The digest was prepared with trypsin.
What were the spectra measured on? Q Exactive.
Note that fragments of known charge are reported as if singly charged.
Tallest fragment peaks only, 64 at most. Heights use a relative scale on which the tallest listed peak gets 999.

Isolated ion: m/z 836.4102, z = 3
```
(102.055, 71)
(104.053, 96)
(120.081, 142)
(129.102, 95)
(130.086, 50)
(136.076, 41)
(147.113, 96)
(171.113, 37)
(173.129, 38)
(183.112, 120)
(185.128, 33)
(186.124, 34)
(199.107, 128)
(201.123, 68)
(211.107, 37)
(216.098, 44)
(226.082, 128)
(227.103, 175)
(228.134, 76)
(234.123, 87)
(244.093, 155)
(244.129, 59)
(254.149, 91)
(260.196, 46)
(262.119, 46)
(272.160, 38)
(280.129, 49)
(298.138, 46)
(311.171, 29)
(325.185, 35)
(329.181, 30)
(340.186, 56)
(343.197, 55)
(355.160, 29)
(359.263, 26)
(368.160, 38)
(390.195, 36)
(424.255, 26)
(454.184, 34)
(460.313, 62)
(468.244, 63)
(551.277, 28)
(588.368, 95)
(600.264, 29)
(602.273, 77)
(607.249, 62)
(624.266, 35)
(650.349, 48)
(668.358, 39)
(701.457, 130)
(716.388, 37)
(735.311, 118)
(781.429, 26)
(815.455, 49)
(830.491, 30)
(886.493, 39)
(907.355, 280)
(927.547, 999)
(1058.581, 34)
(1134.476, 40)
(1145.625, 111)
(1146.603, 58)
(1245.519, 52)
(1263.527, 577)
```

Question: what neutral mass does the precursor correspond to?
Taking the proton mass 1.00728 off the m/z and then multiplying by 3 gives 2506.209 Da.

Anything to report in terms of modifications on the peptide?
Reportable modification: yes; oxidation on M3.

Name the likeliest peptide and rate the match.
TPM[Oxidation]GGFQGDLNEVSMPELGATVIK (confidence 99%)

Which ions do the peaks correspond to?
102.06 is imm. E; 104.05 is imm. M; 120.08 is imm. F; 129.10 is y_1-H2O; 130.09 is y_1-NH3; 147.11 is y_1; 171.11 is a_2; 173.13 is internal-TV-CO; 183.11 is internal-TV-H2O; 199.11 is b_2; 201.12 is internal-TV; 216.10 is internal-NE-CO; 226.08 is internal-NE-H2O; 227.10 is internal-PE; 228.13 is internal-LN; 244.09 is internal-NE; 254.15 is internal-ATV-H2O; 260.20 is y_2; 262.12 is internal-GGF; 272.16 is internal-ATV; 329.18 is internal-GATV; 340.19 is internal-PEL; 343.20 is internal-LGAT; 359.26 is y_3; 460.31 is y_4; 468.24 is internal-PELGA; 588.37 is y_6; 607.25 is b_6; 701.46 is y_7; 735.31 is b_7; 830.49 is y_8; 907.36 is b_9; 927.55 is y_9; 1058.58 is y_10; 1134.48 is b_11; 1145.63 is y_11; 1245.52 is b_12-H2O; 1263.53 is b_12

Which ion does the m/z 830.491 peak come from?
You are looking at y_8 at m/z 830.491, which corresponds to the last 8 residues (ELGATVIK), charge 1+.

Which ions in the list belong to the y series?
y1, y2, y3, y4, y6, y7, y8, y9, y10 and y11.

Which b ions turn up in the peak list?
b2, b6, b7, b9, b11 and b12.

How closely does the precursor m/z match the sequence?
+0.2 ppm, based on a calculated m/z of 836.4101.